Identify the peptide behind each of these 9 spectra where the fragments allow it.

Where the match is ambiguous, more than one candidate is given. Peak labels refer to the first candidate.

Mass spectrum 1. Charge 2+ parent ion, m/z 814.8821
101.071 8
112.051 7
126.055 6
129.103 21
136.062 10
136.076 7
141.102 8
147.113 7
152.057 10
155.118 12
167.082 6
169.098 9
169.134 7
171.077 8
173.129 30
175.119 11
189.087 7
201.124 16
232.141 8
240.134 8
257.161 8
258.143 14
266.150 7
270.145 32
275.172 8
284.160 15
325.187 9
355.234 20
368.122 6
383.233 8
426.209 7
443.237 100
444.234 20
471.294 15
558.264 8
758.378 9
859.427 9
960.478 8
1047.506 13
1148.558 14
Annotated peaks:
ion	m/z
y1 +R	175.119
y2 +G	232.141
y4 +PN	443.237
y5 +D	558.264
y7 +TV	758.378
y8 +T	859.427
y9 +T	960.478
y10 +S	1047.506
y11 +T	1148.558
b2 +TV	201.124
b3 +S(ph)	368.122
y4-NH3	426.209
b3-H3PO4	270.145
b4-H3PO4	383.233
a2	173.129
int(TS-H2O)	171.077
int(TS)	189.087
Possible sequences:
1. TVS(ph)ITSTTTVDPNGR (confidence 0.98)

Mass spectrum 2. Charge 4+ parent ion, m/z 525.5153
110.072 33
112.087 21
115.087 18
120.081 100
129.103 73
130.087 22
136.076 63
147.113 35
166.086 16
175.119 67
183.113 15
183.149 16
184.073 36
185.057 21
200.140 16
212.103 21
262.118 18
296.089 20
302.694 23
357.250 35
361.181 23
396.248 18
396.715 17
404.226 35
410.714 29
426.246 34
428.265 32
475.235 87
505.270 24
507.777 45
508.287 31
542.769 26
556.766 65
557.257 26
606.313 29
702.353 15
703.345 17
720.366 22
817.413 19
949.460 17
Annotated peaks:
ion	m/z
y1 +R	175.119
y3 +TQ	404.226
y4 +T	505.270
y5 +T	606.313
y6 +N	720.366
y7 +P	817.413
b5(2+)	361.181
b6(2+) +V	410.714
b7 +E	949.460
b7(2+)	475.235
b8(2+) +Y	556.766
y6-H2O	702.353
b3-H3PO4	396.248
b5-H2O	703.345
b7-H3PO4(2+)	426.246
b8-H3PO4(2+)	507.777
int(PN)	212.103
imm R-NH3	112.087
imm Y	136.076
Possible sequences:
1. RRT(ph)VQVEYVAPNTTTQR (confidence 0.99)

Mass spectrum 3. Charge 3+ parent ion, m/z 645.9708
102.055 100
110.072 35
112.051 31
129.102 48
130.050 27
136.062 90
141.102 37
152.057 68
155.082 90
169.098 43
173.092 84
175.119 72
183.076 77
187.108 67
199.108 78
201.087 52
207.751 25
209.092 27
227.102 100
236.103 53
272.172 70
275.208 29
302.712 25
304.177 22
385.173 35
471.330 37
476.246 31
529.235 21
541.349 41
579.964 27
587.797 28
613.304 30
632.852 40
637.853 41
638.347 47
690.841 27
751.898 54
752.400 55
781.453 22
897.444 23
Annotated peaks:
ion	m/z
y2 +KK	275.208
y4 +PV	471.330
y8	897.444
y13(2+)	690.841
b2 +EA	201.087
y1-H2O	129.102
b2-H2O	183.076
a1	102.055
a2	173.092
int(EPAS)	385.173
Possible sequences:
1. EAEPEPASEVASTS(ph)PVKK (confidence 0.55)
2. EAEPEPASEVAS(ph)TSPVKK (confidence 0.20)
3. EAEPEPASEVAST(ph)SPVKK (confidence 0.10)
The fragments leave the site open.

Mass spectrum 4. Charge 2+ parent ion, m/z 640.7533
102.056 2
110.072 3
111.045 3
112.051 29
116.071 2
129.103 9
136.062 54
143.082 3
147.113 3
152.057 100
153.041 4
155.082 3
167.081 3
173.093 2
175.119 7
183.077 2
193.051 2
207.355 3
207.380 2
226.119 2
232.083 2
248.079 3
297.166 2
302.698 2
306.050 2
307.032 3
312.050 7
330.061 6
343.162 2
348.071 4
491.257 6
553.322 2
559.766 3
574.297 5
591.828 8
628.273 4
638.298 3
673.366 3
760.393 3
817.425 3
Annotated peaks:
ion	m/z
y1 +R	175.119
y5	491.257
y6 +M(ox)	638.298
y6-CH4SO	574.297
y7-CH4SO	673.366
Possible sequences:
1. SMTGS(ph)VM(ox)GGTTR (confidence 0.40)
2. SMT(ph)GSVM(ox)GGTTR (confidence 0.25)
3. S(ph)MTGSVM(ox)GGTTR (confidence 0.20)
The fragments leave the site open.

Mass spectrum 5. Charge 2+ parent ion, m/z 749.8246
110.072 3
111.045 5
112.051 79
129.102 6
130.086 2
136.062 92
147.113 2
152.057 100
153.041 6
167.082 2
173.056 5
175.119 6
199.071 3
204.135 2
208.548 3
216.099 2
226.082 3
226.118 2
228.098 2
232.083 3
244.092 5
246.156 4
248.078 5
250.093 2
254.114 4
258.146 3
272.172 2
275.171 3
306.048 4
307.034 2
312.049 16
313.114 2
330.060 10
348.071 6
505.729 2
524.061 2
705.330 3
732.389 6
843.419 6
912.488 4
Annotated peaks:
ion	m/z
y1 +K	147.113
y2 +G	204.135
y3 +A	275.171
y8	732.389
y10(2+) +PT(ph)	505.729
b2 +DG	173.056
b3 +A	244.092
y1-H2O	129.102
y1-NH3	130.086
y3-NH3	258.146
y10-H3PO4	912.488
b3-H2O	226.082
b4-H2O	313.114
a3	216.099
Possible sequences:
1. DGASSAPT(ph)PTSATAGK (confidence 0.45)
2. DGASS(ph)APTPTSATAGK (confidence 0.25)
3. DGAS(ph)SAPTPTSATAGK (confidence 0.15)
The fragments leave the site open.

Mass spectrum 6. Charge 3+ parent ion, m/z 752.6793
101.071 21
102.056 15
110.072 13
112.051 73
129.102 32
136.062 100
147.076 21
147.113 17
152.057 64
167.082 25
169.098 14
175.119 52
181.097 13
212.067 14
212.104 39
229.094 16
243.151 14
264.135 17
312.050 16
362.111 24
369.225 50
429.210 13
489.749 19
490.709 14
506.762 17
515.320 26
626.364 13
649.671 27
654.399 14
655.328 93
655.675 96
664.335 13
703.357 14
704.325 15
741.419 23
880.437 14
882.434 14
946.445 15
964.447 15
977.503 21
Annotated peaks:
ion	m/z
y1 +R	175.119
y10	964.447
y10-H2O	946.445
b2-H3PO4	169.098
b11-H3PO4	882.434
Possible sequences:
1. VS(ph)TPSGGGSVAVAAAGTSSNNASAR (confidence 0.20)
2. VST(ph)PSGGGSVAVAAAGTSSNNASAR (confidence 0.15)
3. VSTPS(ph)GGGSVAVAAAGTSSNNASAR (confidence 0.10)
4. VSTPSGGGS(ph)VAVAAAGTSSNNASAR (confidence 0.05)
The fragments leave the site open.

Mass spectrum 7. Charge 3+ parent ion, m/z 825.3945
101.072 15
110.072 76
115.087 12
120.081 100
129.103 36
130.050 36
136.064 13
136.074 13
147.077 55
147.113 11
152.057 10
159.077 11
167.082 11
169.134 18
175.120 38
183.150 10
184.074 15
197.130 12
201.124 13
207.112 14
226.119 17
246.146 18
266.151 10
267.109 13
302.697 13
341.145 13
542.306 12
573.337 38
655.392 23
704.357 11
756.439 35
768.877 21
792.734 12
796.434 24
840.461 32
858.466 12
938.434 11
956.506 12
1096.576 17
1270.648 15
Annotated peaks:
ion	m/z
y1 +R	175.120
y5	573.337
y8 +PTS(ph)	938.434
b5	542.306
b6 +I	655.392
b7 +T	756.439
b10 +PQD	1096.576
b12 +SS	1270.648
b13(2+) +H	704.357
b14(2+) +E	768.877
y8-H3PO4	840.461
prec-H3PO4(3+)	792.734
int(PQD)	341.145
imm Q	101.072
imm H	110.072
Possible sequences:
1. RSANLITPQDSSHEPTS(ph)PTSLR (confidence 0.80)
2. RSANLITPQDSSHEPT(ph)SPTSLR (confidence 0.10)
The fragments leave the site open.

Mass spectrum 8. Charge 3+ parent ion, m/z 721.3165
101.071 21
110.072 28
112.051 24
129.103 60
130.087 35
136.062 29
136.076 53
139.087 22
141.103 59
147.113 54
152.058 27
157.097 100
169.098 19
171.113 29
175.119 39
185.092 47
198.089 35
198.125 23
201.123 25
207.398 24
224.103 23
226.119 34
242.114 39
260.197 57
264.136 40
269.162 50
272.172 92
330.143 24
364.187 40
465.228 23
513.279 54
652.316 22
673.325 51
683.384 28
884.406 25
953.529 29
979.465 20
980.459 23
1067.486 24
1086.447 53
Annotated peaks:
ion	m/z
y1 +R	175.119
y2 +P	272.172
y5 +PSG	513.279
y7 +GL	683.384
y20(2+)	884.406
b3-H3PO4	198.089
a2	101.071
int(PSG-H2O)	224.103
int(PSG)	242.114
imm H	110.072
imm Y	136.076
Possible sequences:
1. AGS(ph)VGGGGGYDGGHGNVGLPSGPR (confidence 0.85)
2. AGSVGGGGGY(ph)DGGHGNVGLPSGPR (confidence 0.05)
The fragments leave the site open.

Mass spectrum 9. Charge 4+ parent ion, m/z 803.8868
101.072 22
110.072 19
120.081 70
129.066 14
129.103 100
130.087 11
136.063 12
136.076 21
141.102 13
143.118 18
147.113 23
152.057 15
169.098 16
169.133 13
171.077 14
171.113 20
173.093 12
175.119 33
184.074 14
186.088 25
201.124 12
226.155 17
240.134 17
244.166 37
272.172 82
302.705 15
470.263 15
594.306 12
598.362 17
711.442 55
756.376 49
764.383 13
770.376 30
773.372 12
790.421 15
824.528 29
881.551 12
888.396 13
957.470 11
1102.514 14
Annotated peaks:
ion	m/z
y1 +K	147.113
y2 +P	244.166
y8	888.396
b6	598.362
b7 +I	711.442
b8 +L	824.528
b9 +G	881.551
y1-H2O	129.103
y1-NH3	130.087
y2-H2O	226.155
y6-H3PO4	594.306
y8-H3PO4	790.421
b3-H2O(2+)	141.102
imm Q	101.072
imm H	110.072
Possible sequences:
1. KLGLDAILGQSSTAVSNTDGKTS(ph)PVGSHS(ph)PK (confidence 0.20)
2. KLGLDAILGQSSTAVSNTDGKTS(ph)PVGS(ph)HSPK (confidence 0.10)
3. KLGLDAILGQSSTAVS(ph)NTDGKTSPVGSHS(ph)PK (confidence 0.10)
4. KLGLDAILGQSS(ph)TAVSNTDGKTSPVGSHS(ph)PK (confidence 0.05)
The fragments leave the site open.

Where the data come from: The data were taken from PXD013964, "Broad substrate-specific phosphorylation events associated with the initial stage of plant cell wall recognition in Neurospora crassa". This one is from Neurospora crassa. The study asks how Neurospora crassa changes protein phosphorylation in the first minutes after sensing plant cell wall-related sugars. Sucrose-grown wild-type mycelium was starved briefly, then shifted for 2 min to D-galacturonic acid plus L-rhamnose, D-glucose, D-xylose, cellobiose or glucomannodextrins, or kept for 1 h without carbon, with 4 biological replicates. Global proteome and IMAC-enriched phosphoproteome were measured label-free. The enzyme used for digestion was trypsin. Instrument used: Q Exactive.